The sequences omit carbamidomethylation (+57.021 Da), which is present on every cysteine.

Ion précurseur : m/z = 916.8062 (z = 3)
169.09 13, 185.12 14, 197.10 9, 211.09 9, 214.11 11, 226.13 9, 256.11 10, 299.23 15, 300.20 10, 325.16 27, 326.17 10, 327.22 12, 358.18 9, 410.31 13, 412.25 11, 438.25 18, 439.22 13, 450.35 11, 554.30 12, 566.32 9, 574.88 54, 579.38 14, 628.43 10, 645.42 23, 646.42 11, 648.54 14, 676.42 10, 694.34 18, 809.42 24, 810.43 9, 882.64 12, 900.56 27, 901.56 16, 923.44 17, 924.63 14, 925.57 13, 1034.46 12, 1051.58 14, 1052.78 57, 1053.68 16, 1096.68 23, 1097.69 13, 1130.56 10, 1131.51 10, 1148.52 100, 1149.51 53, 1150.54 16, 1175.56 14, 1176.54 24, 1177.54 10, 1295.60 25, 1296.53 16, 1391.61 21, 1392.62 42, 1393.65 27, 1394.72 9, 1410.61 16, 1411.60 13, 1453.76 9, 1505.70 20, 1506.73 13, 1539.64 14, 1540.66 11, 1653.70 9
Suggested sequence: K[Label:13C(6)15N(2)]APLNIPGTPVLEDFPQNDDEK[Label:13C(6)15N(2)]ER[Label:13C(6)15N(4)] (confidence 99%)
Monoisotopic mass: 2747.3976 Da | Share of listed intensity explained: 64% | Backbone bonds with an ion: 14 of 23 | Neutral mass: 2747.397 Da
Ions assigned:
185.12  y1
450.35  y3
574.88  y9++
579.38  y4
628.43  b6-NH3
645.42  b6
646.42  b6 isotope
648.54  y10++
676.42  y5-H2O
694.34  y5
809.42  y6
810.43  y6 isotope
900.56  b9
901.56  b9 isotope
923.44  y7
1034.46  y8-NH3
1051.58  y8
1052.78  y18++
1096.68  b11
1097.69  b11 isotope
1130.56  y9-H2O
1131.51  y9-NH3
1148.52  y9
1149.51  y9 isotope
1295.60  y10
1296.53  y10 isotope
1392.62  y11-H2O
1393.65  y11-H2O isotope
1410.61  y11
1411.60  y11 isotope
1453.76  b14
1539.64  y12
1540.66  y12 isotope

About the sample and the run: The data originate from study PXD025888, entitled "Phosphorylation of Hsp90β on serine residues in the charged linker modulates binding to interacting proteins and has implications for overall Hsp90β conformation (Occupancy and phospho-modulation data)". The sample comes from Homo sapiens. The mass spectrometer used for acquisition was Orbitrap Fusion. Fragment m/z values are accurate only to about 0.5.